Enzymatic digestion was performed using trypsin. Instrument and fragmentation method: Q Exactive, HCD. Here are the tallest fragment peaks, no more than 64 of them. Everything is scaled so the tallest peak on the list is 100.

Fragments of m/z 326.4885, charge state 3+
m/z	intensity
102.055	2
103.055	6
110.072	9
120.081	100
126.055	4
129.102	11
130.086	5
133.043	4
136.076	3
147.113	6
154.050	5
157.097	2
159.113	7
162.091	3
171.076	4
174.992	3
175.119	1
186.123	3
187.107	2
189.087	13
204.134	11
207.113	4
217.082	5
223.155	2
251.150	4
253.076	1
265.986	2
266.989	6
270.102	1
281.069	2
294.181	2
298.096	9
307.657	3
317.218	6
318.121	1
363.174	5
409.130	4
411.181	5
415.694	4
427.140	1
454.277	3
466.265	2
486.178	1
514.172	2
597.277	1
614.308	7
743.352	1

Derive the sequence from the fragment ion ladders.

Precursor record: m/z 326.4885 | charge 3+ | neutral mass 976.444 Da.

From a start of water plus a proton (19.018), the y ions read from the C-terminal end:
y1 147.113: +128.095 = K
y2 204.134: +57.021 = G
y3 317.218: +113.084 = L/I
y4 454.277: +137.059 = H
y5 614.308: +160.031 = C(+57.02)
y6 743.352: +129.044 = E
Delta mass, final y ion to intact peptide (MH+): 234.10 = a mass that would fit A + Y, or F + S, or H + P

What the steps support is {234.10}EC[+57.0215]HLGK; they leave the rest open. L is written for L/I.

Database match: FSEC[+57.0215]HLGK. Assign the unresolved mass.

FS accounts for the 234.10 gap (calc. 234.100).
Peptide mass: 976.444 Da (calculated).

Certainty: 99%
Peak annotations: 147.113 = y1, 204.134 = y2, 317.218 = y3, 159.113 = y3++, 454.277 = y4, 614.308 = y5, 307.657 = y5++, 743.352 = y6, 415.694 = y7++, 129.102 = y1-H2O, 130.086 = y1-NH3, 186.123 = y2-H2O, 187.107 = y2-NH3, 597.277 = y5-NH3, 363.174 = y6-H2O++, 207.113 = a2, 189.087 = int SE-CO, 217.082 = int SE, 223.155 = int HL-CO, 251.150 = int HL, 270.102 = int C[+57.0215]H-CO, 298.096 = int C[+57.0215]H, 409.130 = int EC[+57.0215]H-H2O, 411.181 = int C[+57.0215]HL, 427.140 = int EC[+57.0215]H, 514.172 = int SEC[+57.0215]H, 102.055 = immonium E, 110.072 = immonium H, 120.081 = immonium F, 133.043 = immonium C(cam)